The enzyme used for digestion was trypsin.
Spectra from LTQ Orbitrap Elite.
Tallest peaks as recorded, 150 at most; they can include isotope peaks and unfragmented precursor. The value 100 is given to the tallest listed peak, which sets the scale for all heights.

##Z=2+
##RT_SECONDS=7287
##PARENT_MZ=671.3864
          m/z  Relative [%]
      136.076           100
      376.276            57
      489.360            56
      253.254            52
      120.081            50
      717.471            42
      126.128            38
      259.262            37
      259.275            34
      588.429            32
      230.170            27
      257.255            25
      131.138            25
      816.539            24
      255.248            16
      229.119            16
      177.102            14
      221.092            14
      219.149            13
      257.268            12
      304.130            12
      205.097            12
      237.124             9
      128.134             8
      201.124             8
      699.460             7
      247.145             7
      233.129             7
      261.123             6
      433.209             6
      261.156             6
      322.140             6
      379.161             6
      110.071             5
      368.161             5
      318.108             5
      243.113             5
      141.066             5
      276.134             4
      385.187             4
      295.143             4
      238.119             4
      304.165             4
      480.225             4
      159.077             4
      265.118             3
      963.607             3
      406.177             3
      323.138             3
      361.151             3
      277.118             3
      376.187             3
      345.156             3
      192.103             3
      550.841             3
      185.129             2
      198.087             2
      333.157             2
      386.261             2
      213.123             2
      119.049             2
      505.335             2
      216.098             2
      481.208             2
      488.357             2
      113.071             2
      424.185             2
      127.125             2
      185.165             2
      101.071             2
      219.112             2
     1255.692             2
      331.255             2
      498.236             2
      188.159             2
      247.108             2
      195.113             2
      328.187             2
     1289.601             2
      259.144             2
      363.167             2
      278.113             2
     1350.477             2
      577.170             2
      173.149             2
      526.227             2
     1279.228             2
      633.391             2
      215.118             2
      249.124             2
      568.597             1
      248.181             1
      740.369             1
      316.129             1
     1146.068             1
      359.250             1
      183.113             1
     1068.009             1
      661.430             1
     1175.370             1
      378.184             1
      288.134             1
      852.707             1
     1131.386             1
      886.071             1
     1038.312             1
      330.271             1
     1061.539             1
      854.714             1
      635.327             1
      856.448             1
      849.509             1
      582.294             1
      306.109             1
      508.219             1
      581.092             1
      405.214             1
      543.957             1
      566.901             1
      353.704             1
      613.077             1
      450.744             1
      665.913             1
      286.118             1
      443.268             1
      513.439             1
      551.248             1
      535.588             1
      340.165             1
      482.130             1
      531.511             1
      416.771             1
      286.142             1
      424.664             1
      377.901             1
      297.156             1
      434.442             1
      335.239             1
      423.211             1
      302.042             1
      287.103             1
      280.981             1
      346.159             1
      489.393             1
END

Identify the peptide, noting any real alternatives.
- GTYGFVEVIK[TMT6plex], probability 99%

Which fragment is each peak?
120.081 immonium F | 126.128 reporter | 127.125 reporter | 128.134 reporter | 131.138 reporter | 136.076 immonium Y | 141.066 b2-H2O | 159.077 b2 | 177.102 GF-CO internal | 201.124 VE-CO internal | 205.097 GF internal | 219.149 FV-CO internal | 221.092 YG internal | 229.119 VE internal | 230.170 cleaved tag | 237.124 TY-CO internal | 247.108 TY-H2O internal | 247.145 FV internal | 265.118 TY internal | 304.130 b3-H2O | 304.165 GFV internal | 322.140 b3 | 328.187 VEV internal | 359.250 y1-NH3 | 361.151 b4-H2O | 368.161 YGF internal | 376.187 FVE internal | 376.276 y1 | 379.161 b4 | 433.209 GFVE internal | 489.360 y2 | 498.236 a5 | 508.219 b5-H2O | 526.227 b5 | 588.429 y3 | 699.460 y4-H2O | 717.471 y4 | 816.539 y5 | 963.607 y6

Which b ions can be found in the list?
b2, b3, b4 and b5.